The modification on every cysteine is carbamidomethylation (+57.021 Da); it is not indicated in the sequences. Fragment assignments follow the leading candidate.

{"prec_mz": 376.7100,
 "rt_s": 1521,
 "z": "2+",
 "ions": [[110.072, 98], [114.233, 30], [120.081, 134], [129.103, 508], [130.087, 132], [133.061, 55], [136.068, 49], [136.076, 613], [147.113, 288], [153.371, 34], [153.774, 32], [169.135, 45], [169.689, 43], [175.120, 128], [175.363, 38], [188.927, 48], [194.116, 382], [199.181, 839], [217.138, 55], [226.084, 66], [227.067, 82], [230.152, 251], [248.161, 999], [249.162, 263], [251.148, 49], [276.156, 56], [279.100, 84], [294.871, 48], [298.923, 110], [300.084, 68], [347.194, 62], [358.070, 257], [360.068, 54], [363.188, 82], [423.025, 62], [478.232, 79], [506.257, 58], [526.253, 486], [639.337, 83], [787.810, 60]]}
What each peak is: 129.103 -> y1-H2O; 130.087 -> y1-NH3; 136.076 -> immonium Y; 147.113 -> y1; 199.181 -> a2; 230.152 -> y2-H2O; 248.161 -> y2; 279.100 -> internal YD; 363.188 -> y3; 526.253 -> y4; 639.337 -> y5
Proposed peptide: LIYDTK
Reliability: high, 90%
Modifications: none
Explained intensity: 63%
Source protein: Small ribosomal subunit protein eS4, X isoform (RPS4X, P62701)
Position in protein: 101-106
Stretches of unproven order: none

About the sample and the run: The sample material stems from Homo sapiens. Digest: trypsin. MS2 fragmentation method: HCD.